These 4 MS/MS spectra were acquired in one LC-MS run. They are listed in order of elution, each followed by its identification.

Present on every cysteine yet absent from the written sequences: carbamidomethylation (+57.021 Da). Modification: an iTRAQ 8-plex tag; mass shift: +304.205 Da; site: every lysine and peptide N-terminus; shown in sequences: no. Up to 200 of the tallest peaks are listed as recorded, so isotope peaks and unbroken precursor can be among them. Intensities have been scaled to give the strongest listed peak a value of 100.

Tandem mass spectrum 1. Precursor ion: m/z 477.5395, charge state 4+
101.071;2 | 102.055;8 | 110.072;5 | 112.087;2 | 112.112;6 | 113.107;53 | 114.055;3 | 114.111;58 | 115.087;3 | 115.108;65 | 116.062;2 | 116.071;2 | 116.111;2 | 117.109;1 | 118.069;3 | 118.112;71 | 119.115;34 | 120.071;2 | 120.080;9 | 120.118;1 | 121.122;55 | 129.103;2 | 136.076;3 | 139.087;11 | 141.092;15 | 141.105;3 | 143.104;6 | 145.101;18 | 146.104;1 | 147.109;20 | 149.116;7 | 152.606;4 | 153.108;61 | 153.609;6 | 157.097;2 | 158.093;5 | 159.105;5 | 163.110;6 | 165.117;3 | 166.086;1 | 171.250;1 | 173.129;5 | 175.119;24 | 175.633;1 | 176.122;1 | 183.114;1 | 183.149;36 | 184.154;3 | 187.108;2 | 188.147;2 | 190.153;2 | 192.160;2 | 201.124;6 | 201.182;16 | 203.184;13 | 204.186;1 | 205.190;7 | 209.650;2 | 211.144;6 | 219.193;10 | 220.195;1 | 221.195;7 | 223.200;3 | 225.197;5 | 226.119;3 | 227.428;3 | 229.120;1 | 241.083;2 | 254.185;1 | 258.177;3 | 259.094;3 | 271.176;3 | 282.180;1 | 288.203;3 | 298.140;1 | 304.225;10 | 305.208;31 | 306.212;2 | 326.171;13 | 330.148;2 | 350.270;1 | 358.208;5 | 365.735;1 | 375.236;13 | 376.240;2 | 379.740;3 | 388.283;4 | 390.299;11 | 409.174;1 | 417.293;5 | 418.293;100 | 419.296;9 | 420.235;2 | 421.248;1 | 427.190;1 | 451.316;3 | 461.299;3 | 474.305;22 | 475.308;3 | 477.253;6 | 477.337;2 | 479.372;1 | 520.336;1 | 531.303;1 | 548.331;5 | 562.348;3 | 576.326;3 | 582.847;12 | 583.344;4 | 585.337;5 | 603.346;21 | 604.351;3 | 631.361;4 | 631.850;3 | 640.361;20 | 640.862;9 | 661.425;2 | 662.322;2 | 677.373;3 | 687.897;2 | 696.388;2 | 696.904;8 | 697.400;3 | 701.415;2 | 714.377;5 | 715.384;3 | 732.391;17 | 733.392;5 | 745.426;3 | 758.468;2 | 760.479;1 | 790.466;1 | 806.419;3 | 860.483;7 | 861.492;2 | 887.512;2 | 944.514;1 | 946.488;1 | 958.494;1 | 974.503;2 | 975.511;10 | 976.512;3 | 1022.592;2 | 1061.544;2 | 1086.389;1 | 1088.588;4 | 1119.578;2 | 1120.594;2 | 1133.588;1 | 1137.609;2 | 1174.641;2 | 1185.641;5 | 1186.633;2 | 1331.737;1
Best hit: LPIDKEEVSLR [very high, 99%]
Formula: C71[13C]14H147N21[15N]2O25; Protein's organism: Capra hircus
Labelled peaks:
418.29 → b1
118.11 → reporter ion
115.11 → reporter ion
114.11 → reporter ion
121.12 → reporter ion
113.11 → reporter ion
119.12 → reporter ion
175.12 → y1
474.31 → y4
603.35 → y5
640.36 → y8++
732.39 → y6
326.17 → int. PID
375.24 → y3
582.85 → y7++
390.30 → a1
640.86 → y8++ 13C
419.30 → b1 13C
696.90 → y9++
102.06 → E immonium
158.09 → y1-NH3
358.21 → y3-NH3
733.39 → y6 13C
714.38 → y6-H2O
585.34 → y5-H2O
631.36 → y8-H2O++
583.34 → y7++ 13C
677.37 → int. DKE
604.35 → y5 13C
745.43 → y10++
288.20 → y2
715.38 → y6-H2O 13C
806.42 → int. DKEE
271.18 → y2-NH3
475.31 → y4 13C
631.85 → y8-NH3++
697.40 → y9++ 13C
116.11 → reporter ion
112.09 → R-NH3 immonium
376.24 → y3 13C
687.90 → y9-H2O++
887.51 → int. PIDKE
758.47 → int. PIDK
117.11 → reporter ion
176.12 → y1 13C
120.12 → reporter ion
790.47 → int. IDKE

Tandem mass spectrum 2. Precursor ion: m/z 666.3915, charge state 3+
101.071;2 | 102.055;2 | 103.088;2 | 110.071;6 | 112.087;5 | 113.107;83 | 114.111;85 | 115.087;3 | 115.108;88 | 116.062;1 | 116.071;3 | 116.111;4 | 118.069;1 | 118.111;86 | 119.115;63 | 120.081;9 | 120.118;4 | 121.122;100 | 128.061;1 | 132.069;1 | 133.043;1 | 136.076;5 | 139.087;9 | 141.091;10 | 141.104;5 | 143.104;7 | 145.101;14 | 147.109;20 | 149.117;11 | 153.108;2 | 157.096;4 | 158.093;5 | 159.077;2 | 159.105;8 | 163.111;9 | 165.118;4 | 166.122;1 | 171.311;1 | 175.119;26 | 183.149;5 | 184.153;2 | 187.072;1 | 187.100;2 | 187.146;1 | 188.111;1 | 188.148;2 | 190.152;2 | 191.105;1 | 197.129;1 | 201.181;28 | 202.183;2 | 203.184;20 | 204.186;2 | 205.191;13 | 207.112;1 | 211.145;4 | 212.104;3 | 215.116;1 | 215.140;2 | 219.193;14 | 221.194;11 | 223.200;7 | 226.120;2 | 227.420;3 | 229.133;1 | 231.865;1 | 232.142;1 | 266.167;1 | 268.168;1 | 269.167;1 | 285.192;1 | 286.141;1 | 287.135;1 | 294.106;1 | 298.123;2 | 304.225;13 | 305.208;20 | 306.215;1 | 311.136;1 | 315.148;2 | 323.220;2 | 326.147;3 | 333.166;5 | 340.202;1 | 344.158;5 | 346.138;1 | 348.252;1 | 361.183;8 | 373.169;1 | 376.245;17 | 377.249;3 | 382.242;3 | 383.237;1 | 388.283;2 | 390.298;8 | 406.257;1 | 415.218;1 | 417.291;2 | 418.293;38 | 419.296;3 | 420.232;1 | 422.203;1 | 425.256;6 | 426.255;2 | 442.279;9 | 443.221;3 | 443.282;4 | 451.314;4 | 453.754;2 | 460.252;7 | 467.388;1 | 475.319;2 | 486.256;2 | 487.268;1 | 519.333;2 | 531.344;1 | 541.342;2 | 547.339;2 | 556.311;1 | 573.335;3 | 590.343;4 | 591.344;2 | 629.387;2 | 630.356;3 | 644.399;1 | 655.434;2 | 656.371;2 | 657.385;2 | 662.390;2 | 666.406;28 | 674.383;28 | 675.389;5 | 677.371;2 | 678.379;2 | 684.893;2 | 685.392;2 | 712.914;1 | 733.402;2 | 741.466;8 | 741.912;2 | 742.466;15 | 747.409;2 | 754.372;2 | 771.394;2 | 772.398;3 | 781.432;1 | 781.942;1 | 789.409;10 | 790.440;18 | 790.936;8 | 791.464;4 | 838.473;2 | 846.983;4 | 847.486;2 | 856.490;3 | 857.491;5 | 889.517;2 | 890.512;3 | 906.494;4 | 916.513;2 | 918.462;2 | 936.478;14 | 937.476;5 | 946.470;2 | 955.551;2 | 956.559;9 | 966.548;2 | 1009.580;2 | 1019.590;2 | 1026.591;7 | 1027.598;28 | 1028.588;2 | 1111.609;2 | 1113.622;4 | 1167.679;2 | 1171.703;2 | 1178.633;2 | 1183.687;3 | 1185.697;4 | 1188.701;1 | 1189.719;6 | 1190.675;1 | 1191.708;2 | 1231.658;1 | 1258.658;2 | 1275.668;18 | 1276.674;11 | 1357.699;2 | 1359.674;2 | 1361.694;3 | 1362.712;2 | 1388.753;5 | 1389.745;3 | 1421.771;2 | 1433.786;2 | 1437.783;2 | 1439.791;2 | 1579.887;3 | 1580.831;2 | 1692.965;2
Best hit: LPNKFDTLVGER [very high, 99%]
Formula: C76[13C]14H149N23[15N]2O25
Labelled peaks:
121.12 → reporter ion
115.11 → reporter ion
118.11 → reporter ion
114.11 → reporter ion
113.11 → reporter ion
119.12 → reporter ion
418.29 → b1
674.38 → y6
175.12 → y1
790.44 → y11++
936.48 → y8
789.41 → y7
390.30 → a1
361.18 → y3
790.94 → y11++ 13C
460.25 → y4
158.09 → y1-NH3
675.39 → y6 13C
112.09 → R-NH3 immonium
937.48 → y8 13C
344.16 → y3-NH3
116.11 → reporter ion
906.49 → int. PNKFD
120.12 → reporter ion
573.34 → y5
419.30 → b1 13C
1579.89 → y11
443.22 → y4-NH3
918.46 → y8-H2O
741.91 → y10++
685.39 → y9++ 13C
102.06 → E immonium
771.39 → y7-H2O
656.37 → y6-H2O
733.40 → y10-NH3++
684.89 → y9++
629.39 → b3
644.40 → int. PNK
781.43 → y11-H2O++
556.31 → y5-NH3
287.14 → y2-NH3
286.14 → int. VGE
Likely also present: AVDSLVPIGR (2+, m/z 665.90): y2 232.14, y4 442.28, b2 475.32, y5 541.34, b3 590.34, y7 741.47, y8 856.49, y9 955.55

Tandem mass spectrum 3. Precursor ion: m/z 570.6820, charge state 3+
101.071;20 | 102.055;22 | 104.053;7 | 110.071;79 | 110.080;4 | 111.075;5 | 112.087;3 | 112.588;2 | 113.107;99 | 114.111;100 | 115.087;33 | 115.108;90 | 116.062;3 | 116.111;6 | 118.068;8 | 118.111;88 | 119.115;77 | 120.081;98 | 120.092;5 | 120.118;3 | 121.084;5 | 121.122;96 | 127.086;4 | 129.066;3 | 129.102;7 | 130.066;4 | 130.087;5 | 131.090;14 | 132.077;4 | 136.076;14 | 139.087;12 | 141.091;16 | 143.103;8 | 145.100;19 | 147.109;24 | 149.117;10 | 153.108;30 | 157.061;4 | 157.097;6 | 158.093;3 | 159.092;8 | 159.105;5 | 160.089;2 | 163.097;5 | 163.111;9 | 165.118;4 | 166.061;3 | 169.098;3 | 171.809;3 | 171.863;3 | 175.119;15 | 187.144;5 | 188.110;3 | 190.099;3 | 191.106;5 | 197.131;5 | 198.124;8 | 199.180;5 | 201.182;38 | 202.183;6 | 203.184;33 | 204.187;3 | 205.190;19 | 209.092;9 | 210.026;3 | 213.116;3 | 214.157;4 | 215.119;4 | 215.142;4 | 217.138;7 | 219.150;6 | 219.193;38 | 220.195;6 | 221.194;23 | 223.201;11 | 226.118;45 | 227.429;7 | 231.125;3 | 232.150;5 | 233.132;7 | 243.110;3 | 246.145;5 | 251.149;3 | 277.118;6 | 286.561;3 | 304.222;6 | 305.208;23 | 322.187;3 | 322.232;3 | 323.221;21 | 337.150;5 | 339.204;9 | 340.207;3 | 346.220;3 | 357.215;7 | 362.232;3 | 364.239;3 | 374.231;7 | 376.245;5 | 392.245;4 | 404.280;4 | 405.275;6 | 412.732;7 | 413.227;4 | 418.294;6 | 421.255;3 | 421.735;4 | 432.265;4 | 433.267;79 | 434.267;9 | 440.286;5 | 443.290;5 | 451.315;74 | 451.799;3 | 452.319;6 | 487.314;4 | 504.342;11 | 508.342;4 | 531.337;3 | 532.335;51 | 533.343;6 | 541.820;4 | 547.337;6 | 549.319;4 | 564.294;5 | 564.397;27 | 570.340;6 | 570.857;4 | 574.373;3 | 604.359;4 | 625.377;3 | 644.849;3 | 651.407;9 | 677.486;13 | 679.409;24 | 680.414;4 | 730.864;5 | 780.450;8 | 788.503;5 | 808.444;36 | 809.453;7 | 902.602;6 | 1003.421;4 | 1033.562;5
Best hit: QVFEPQLLK [very high, 99%]
Formula: C66[13C]14H132N18[15N]2O20
Labelled peaks:
114.11 → reporter ion
113.11 → reporter ion
121.12 → reporter ion
115.11 → reporter ion
118.11 → reporter ion
433.27 → b1
119.12 → reporter ion
451.32 → y1
532.34 → b2
808.44 → b4
564.40 → y2
679.41 → b3
305.21 → tag ion
102.06 → E immonium
101.07 → Q immonium
677.49 → y3
504.34 → a2
651.41 → a3
434.27 → b1 13C
780.45 → a4
809.45 → b4 13C
405.28 → a1
902.60 → y5
533.34 → b2 13C
116.11 → reporter ion
452.32 → y1 13C
1033.56 → b6
788.50 → y4-NH3
443.29 → y5-NH3++
680.41 → b3 13C
120.12 → reporter ion
451.80 → y5++

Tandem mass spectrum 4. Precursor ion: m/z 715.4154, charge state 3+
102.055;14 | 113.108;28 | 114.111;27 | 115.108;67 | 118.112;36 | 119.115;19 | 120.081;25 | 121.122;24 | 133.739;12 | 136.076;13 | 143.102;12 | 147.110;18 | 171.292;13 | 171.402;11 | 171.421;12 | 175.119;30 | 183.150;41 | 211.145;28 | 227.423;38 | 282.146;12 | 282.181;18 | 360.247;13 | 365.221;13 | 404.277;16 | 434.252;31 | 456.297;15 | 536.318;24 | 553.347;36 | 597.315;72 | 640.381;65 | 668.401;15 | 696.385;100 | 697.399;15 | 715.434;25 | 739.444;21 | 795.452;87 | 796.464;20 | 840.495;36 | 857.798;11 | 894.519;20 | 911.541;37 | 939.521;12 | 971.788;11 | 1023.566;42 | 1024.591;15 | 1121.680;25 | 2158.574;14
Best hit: EYVVVEPLATVSPPLAR [very high, 99%]
Formula: C92[13C]7H162N23[15N]O28; Protein's organism: Capra hircus
Labelled peaks:
696.39 → b3
795.45 → b4
597.32 → b2
115.11 → reporter ion
640.38 → y6
1023.57 → b6
183.15 → int. PL-CO
911.54 → y9
840.50 → y8
118.11 → reporter ion
553.35 → y5
434.25 → b1
175.12 → y1
113.11 → reporter ion
211.15 → int. PL
114.11 → reporter ion
1121.68 → y11
121.12 → reporter ion
536.32 → y5-NH3
739.44 → y7
894.52 → b5
119.12 → reporter ion
282.18 → int. PLA
456.30 → y4
668.40 → a3
102.06 → E immonium
136.08 → Y immonium
282.15 → int. SPP

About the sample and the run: Species: Capra hircus. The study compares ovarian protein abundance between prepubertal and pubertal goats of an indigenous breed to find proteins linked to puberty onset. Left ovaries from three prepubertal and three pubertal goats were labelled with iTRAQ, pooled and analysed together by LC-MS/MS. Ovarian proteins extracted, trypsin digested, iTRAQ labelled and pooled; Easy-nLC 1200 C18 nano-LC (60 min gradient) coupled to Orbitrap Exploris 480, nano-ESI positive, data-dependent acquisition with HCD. Sample details: strain: Anhui white goat; material: ovary; itraq mix: prepubertal and pubertal ovaries. Proteins were subjected to digestion with trypsin.